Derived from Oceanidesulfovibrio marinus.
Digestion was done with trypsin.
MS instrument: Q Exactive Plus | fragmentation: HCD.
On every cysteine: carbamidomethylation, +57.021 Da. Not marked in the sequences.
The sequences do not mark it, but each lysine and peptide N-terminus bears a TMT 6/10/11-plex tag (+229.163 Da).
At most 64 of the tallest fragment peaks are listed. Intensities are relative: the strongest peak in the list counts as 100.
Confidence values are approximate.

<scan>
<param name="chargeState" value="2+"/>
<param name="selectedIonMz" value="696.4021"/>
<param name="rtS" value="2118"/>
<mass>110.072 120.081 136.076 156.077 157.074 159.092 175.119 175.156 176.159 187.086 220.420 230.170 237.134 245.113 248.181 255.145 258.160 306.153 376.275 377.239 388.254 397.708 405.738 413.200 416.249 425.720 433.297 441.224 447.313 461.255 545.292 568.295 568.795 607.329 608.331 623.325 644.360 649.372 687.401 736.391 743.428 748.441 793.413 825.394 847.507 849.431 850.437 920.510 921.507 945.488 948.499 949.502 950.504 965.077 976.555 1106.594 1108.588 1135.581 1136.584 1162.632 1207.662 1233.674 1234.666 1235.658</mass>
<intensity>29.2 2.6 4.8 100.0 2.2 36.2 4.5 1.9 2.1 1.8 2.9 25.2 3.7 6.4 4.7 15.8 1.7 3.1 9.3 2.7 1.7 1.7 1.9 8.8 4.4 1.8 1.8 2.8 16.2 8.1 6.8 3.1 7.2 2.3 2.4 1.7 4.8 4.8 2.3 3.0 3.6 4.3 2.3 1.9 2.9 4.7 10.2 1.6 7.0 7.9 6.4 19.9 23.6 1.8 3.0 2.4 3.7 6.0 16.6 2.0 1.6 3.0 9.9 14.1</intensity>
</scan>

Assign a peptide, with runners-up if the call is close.
* WEVVSN[Deamidated]AK	near certain, 98%

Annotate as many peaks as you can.
159.092 = W immonium, 230.170 = whole tag, 447.313 = y2, 376.275 = y1, 945.488 = b6, 545.292 = b2, 649.372 = y4, 644.360 = b3, 416.249 = b1, 748.441 = y5, 743.428 = b4, 976.555 = y7, 847.507 = y6, 687.401 = parent-H2O++, 388.254 = a1

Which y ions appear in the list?
y1, y2, y4, y5, y6 and y7.